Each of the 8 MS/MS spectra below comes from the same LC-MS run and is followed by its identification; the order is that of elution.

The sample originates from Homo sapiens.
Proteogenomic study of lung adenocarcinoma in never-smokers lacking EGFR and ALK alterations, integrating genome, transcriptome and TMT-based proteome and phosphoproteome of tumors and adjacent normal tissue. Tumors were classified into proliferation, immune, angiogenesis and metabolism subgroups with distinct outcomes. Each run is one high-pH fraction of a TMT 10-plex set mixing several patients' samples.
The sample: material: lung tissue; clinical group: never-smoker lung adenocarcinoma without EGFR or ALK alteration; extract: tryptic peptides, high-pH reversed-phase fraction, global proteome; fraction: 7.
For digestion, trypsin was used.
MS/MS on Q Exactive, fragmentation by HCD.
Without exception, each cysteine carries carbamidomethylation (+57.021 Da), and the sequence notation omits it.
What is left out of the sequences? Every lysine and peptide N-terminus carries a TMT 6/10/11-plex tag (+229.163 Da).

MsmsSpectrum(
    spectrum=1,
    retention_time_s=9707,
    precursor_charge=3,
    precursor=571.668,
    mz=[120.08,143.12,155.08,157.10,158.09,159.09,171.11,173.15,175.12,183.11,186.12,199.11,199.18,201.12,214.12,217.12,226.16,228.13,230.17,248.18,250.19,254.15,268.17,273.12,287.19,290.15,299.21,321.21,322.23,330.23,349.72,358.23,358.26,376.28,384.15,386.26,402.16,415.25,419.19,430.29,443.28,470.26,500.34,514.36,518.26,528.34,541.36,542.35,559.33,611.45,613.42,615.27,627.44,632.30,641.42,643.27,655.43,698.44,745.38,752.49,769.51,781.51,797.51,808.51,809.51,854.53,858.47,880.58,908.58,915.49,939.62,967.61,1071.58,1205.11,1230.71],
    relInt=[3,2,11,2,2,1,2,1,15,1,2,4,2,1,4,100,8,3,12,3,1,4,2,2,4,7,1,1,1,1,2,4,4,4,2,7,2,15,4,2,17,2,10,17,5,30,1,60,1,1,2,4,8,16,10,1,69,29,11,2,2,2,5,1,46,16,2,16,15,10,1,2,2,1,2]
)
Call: QGLIGVGLINVEDR isolated at M+1 (0.99)
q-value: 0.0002; Protein: Protein strawberry notch homolog 1 (SBNO1, A3KN83)
Assignments: b3 528.34 | b5 698.44 | b7 854.53 | y5 632.30 | b2 415.25 | y1 175.12 | cleaved tag 230.17 | y6 745.38 | b4 641.42 | a3 500.34 | y8 915.49 | y2 290.15 | b6 797.51 | y4 518.26 | b1 358.23 | y5-NH3 615.27 | internal GVG 214.12 | y3 419.19 | y1-NH3 158.09 | y7 858.47 | a6 769.51 | b8 967.61 | a4 613.42 | y2-NH3 273.12 | y3-NH3 402.16 | y10 1071.58 | a1 330.23 | a8 939.62

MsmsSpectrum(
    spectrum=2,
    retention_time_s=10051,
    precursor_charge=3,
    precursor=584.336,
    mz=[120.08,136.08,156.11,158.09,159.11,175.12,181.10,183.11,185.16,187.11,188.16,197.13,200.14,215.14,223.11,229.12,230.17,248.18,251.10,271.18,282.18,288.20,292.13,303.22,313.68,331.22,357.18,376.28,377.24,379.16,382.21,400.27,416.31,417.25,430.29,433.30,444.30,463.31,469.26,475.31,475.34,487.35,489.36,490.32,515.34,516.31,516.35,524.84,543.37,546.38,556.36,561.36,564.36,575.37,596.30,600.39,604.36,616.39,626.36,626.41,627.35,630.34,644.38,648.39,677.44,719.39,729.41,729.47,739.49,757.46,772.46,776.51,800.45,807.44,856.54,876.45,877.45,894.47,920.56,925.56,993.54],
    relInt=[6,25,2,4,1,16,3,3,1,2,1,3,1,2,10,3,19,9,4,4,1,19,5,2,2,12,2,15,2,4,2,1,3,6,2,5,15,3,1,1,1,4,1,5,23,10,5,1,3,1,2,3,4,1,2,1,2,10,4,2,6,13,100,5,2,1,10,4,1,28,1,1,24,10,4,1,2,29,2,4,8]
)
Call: TIAEIVSYQVELR isolated at M+1 (0.99)
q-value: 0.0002; Protein: Nesprin-2 (SYNE2, Q8WXH0)
Assignments: b4 644.38 | y7 894.47 | b5 757.46 | imm Y 136.08 | b3 515.34 | y2 288.20 | cleaved tag 230.17 | y1 175.12 | b2 444.30 | b1 331.22 | internal SY-CO 223.11 | a4 616.39 | y4 516.31 | y6 807.44 | y8 993.54 | y3 417.25 | y5-NH3 627.35 | internal YQ 292.13 | y1-NH3 158.09 | internal SYQ 379.16 | y2-NH3 271.18 | a5 729.47 | b6 856.54 | internal SY 251.10 | b7-H2O 925.56 | a3 487.35 | a2 416.31 | internal VE 229.12 | y7-H2O 13C 877.45 | internal VS 187.11 | y5-H2O^2+ 313.68 | internal QVE 357.18 | a1 303.22 | y7-H2O 876.45 | internal VS-CO 159.11

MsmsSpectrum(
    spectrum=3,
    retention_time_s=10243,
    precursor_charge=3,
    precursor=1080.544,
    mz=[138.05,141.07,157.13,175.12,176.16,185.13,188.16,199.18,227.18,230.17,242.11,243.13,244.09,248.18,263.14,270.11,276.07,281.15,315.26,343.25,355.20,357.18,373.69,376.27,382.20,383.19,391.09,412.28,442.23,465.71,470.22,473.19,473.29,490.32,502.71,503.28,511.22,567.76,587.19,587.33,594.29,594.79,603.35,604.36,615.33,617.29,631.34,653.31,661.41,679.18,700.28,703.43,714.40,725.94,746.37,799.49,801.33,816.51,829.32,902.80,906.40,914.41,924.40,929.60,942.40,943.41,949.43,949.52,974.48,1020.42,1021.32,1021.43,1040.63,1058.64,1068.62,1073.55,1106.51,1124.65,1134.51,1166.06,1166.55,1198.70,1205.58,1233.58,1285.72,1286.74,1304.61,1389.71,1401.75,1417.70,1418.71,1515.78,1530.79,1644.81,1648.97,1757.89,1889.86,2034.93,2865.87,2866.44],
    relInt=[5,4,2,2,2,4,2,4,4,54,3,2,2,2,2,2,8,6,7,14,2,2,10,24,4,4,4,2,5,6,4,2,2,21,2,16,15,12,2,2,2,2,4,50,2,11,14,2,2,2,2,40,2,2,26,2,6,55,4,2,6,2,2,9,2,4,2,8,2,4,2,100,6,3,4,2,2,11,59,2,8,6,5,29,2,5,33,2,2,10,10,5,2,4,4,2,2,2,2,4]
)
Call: ICQDCDLVALLEDDSGM(+15.99)ELLVNNK isolated at M+1 (0.99)
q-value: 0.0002; Protein: E3 ubiquitin-protein ligase UBR4 (UBR4, Q5T4S7)
Assignments: b6 1021.43 | b7 1134.51 | y5 816.51 | cleaved tag 230.17 | y3 604.36 | y4 703.43 | b9 1304.61 | b8 1233.58 | b4 746.37 | y1 376.27 | y2 490.32 | b2 503.28 | b3 631.34 | b1 343.25 | b10 13C 1418.71 | b10 1417.70 | y6 929.60 | internal DC 276.07 | a1 315.26 | y9-CH4SO 1198.70 | y7-H2O 1040.63 | b5 906.40 | y10-CH4SO 13C 1286.74 | a8 1205.58 | y12-CH4SO 1515.78 | internal DCD 391.09 | internal LL-CO 199.18 | internal LL 227.18 | internal AL 185.13 | y13-CH4SO 1644.81 | y7 1058.64 | y5-NH3 799.49 | y3-NH3 587.33 | internal LE 243.13 | a7 1106.51 | b11 1530.79 | y10-CH4SO 1285.72 | internal QD 244.09 | internal AL-CO 157.13 | internal LEDD 473.19 | y2-NH3 473.29 | a10 1389.71

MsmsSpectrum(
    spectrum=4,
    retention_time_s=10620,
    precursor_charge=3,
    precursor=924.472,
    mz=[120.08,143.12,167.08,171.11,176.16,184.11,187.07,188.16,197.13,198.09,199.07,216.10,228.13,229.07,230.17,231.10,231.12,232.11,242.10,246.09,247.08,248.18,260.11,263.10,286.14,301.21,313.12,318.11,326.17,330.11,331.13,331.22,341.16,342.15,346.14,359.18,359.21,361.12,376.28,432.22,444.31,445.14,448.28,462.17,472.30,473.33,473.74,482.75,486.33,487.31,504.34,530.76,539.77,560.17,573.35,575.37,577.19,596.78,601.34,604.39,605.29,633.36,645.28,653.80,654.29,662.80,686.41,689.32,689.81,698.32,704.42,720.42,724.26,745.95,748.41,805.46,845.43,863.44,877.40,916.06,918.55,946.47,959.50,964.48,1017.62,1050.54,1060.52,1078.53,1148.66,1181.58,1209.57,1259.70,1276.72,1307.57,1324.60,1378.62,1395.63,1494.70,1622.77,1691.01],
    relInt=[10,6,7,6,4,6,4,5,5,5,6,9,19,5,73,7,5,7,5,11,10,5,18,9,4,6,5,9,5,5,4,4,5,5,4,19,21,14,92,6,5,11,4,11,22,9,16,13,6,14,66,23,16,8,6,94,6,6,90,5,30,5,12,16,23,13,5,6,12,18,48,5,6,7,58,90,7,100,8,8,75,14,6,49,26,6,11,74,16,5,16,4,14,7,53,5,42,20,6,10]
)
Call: ELEFDTNMDAVQMVITEAQK isolated at M+1 (0.99)
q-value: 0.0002; Protein: Laminin subunit gamma-2 (LAMC2, Q13753)
Assignments: b5 863.44 | y3 575.37 | y1 376.28 | y5 805.46 | b3 601.34 | y6 918.55 | b7 1078.53 | cleaved tag 230.17 | y2 504.34 | b4 748.41 | b9 1324.60 | b6 964.48 | y4 704.42 | b10 1395.63 | y7 1017.62 | b2 472.30 | b1 359.21 | b11 1494.70 | internal VQ 228.13 | internal VQM 359.18 | internal QM 260.11 | b8 1209.57 | y8 1148.66 | y2-NH3 487.31 | b6-H2O 946.47 | internal NMD 361.12 | y9 1276.72 | internal DTNM 462.17 | internal NM 246.09 | b7-H2O 1060.52 | imm F 120.08 | internal MD 247.08 | internal MDA 318.11 | internal FD 263.10 | internal TN 216.10 | internal TE 231.10 | internal QM-CO 232.11 | b5-H2O 845.43 | b9-NH3 1307.57 | internal AV-CO 143.12 | y2-H2O 486.33 | internal AV 171.11 | a3 573.35 | a7 1050.54 | y4-H2O 686.41 | internal DTN-H2O 313.12 | internal MV 231.12 | a2 444.31 | internal TN-H2O 198.09 | internal DAV 286.14 | a1 331.22 | internal DA 187.07 | internal DTN 331.13

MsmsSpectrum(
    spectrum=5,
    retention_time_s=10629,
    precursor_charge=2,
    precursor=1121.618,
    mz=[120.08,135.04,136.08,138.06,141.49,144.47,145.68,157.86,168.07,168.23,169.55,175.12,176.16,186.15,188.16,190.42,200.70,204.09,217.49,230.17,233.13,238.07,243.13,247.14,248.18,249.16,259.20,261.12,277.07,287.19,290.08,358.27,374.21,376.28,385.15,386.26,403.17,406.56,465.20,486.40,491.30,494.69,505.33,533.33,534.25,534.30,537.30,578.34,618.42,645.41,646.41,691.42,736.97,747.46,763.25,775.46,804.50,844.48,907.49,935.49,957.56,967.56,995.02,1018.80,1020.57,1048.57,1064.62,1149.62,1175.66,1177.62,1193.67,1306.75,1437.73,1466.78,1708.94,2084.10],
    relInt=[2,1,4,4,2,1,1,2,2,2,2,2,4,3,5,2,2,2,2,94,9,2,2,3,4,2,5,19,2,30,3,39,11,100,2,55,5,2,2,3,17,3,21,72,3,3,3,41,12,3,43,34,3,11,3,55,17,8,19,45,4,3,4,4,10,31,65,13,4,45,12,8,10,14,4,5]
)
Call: GVFLECLEPYILSDK isolated at M+1 (0.99)
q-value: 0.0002; Protein: Vacuolar protein sorting-associated protein 8 homolog (VPS8, Q8N3P4)
Assignments: y1 376.28 | cleaved tag 230.17 | b3 533.33 | y7 1064.62 | b5 775.46 | b2 386.26 | b8 1177.62 | b6 935.49 | b4 646.41 | y3 578.34 | a2 358.27 | y4 691.42 | b7 1048.57 | b1 287.19 | a3 505.33 | a6 907.49 | internal PY 261.12 | y5 804.50 | y2 491.30 | y10 1466.78 | a8 1149.62 | a4 618.42 | y8 1193.67 | internal PYI 374.21 | a5 747.46 | a7 1020.57 | b10 1437.73 | internal PY-CO 233.13 | y9 1306.75 | a1 259.20 | internal LEC 403.17 | imm Y 136.08 | y8-H2O 1175.66 | internal EC 290.08 | internal VF 247.14 | internal LEC-H2O 385.15 | imm F 120.08 | internal LE 243.13

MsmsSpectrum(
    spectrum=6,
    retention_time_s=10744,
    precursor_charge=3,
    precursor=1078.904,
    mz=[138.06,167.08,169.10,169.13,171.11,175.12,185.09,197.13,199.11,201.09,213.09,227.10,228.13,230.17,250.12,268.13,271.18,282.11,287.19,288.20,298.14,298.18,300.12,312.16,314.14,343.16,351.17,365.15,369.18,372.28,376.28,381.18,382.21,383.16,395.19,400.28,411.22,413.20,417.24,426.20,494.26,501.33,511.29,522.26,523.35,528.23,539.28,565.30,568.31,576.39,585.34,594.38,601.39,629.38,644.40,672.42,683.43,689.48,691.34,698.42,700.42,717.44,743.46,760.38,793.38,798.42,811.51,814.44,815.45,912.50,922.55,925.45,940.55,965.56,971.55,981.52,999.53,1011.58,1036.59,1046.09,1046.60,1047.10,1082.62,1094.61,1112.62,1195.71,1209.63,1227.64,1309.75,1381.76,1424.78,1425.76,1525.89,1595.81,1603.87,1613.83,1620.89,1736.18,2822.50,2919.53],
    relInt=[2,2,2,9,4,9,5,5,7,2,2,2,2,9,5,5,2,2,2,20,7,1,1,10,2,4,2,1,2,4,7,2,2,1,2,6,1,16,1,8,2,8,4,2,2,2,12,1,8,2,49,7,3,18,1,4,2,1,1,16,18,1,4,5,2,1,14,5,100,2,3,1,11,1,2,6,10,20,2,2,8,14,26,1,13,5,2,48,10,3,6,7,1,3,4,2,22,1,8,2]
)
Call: GLTQADPSLDPTSTPVDNLAAEILPAELR isolated at M+1 (0.99)
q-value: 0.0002; Protein: Protein Hook homolog 2 (HOOK2, Q96ED9)
Assignments: b6 815.45 | y5 585.34 | b10 1227.64 | y10 1082.62 | y15 1620.89 | y9 1011.58 | y2 288.20 | b5 700.42 | b4 629.38 | internal DPSL 413.20 | y6 698.42 | y7 811.51 | b9 1112.62 | internal PVDNL 539.28 | y8 940.55 | b8 999.53 | y12 1309.75 | internal PVD 312.16 | y1 175.12 | internal PV-CO 169.13 | cleaved tag 230.17 | internal PVDN 426.20 | b3 501.33 | y5-NH3 568.31 | internal PT 199.11 | internal PAE 298.14 | y13 1424.78 | b2 400.28 | b8-H2O 981.52 | y11 1195.71 | internal PV 197.13 | internal PS 185.09 | a2 372.28 | internal DNL 343.16 | internal PT-CO 171.11 | a5 672.42 | y15-NH3 1603.87 | b14-H2O 1595.81 | a4 601.39 | internal DPT 314.14 | y2-NH3 271.18 | internal DP 213.09 | b7 912.50 | internal PS-H2O 167.08 | internal PA 169.10 | internal NL 228.13 | internal AE 201.09 | b14 1613.83 | b10-H2O 1209.63 | b1 287.19 | internal DPS-H2O 282.11 | b9-H2O 1094.61 | internal DPS 300.12 | b6-NH3 798.42 | y3 417.24 | internal PSL 298.18 | internal LPAE 411.22

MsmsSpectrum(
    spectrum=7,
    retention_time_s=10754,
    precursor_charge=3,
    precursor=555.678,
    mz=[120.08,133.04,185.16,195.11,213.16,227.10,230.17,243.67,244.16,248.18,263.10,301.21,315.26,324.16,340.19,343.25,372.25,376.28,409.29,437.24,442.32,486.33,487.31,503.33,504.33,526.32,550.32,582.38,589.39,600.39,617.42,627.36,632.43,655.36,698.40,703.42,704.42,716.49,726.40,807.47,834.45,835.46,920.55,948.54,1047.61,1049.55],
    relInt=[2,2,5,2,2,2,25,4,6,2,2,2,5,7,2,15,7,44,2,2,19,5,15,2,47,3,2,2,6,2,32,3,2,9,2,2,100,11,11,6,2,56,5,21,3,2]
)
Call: LVFDMLVLQK isolated at M+1 (0.99)
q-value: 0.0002; Protein: Exportin-4 (XPO4, Q9C0E2)
Assignments: b4 704.42 | b5 835.46 | y2 504.33 | y1 376.28 | y3 617.42 | cleaved tag 230.17 | b6 948.54 | b2 442.32 | y2-NH3 487.31 | b1 343.25 | y4 716.49 | b3 589.39 | a5 807.47 | y2-NH3^2+ 244.16 | a6 920.55 | y2-H2O 486.33 | a1 315.26 | internal LV-CO 185.16 | b7 1047.61 | imm F 120.08 | y3-NH3 600.39 | internal LV 213.16 | internal FD 263.10

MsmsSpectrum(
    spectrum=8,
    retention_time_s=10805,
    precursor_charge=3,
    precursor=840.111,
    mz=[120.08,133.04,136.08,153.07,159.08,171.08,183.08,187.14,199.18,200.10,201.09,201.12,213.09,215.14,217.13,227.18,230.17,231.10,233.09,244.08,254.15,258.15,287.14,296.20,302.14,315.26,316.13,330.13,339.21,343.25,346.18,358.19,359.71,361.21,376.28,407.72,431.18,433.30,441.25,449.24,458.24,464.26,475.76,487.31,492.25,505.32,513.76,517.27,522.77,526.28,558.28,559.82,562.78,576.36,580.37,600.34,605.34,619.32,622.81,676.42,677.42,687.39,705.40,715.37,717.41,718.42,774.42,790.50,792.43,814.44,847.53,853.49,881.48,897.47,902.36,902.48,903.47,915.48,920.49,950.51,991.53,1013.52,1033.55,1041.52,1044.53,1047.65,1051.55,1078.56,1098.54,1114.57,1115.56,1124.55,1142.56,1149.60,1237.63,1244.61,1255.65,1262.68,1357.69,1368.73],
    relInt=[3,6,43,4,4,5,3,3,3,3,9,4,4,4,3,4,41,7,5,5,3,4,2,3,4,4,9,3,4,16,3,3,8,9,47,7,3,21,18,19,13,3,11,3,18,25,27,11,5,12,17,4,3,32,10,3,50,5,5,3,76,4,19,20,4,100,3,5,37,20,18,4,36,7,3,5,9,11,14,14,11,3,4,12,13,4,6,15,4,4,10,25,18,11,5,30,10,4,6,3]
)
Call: MMILYCTLLASAQSEAEK isolated at M+1 (0.99)
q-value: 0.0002; Protein: U5 small nuclear ribonucleoprotein 200 kDa helicase (SNRNP200, O75643)
Assignments: b4 718.42 | b3 605.34 | y1 376.28 | imm Y 136.08 | cleaved tag 230.17 | y5 792.43 | b5 881.48 | y3 576.36 | y2 505.32 | b7-H2O 1124.55 | y4 705.40 | b7 1142.56 | b2 492.25 | y8 1078.56 | y6 920.49 | b6 1041.52 | y9 1149.60 | y7 991.53 | b8 1255.65 | a7 13C 1115.56 | internal EA 201.09 | y6-NH3 903.47 | b1 361.21 | imm C(cam) 133.04 | y6-H2O 902.48 | b8-H2O 1237.63 | internal AS 159.08 | y4-H2O 687.39 | a7 1114.57 | a5 853.49 | internal TL 215.14 | internal IL 227.18 | y10 1262.68 | y2-H2O 487.31 | a6 1013.52 | y5-H2O 774.42 | b9 1368.73 | internal EA-H2O 183.08 | internal TL-CO 187.14 | internal EAE 330.13 | a2 464.26 | internal IL-CO 199.18 | internal AQ 200.10 | internal SAQ 287.14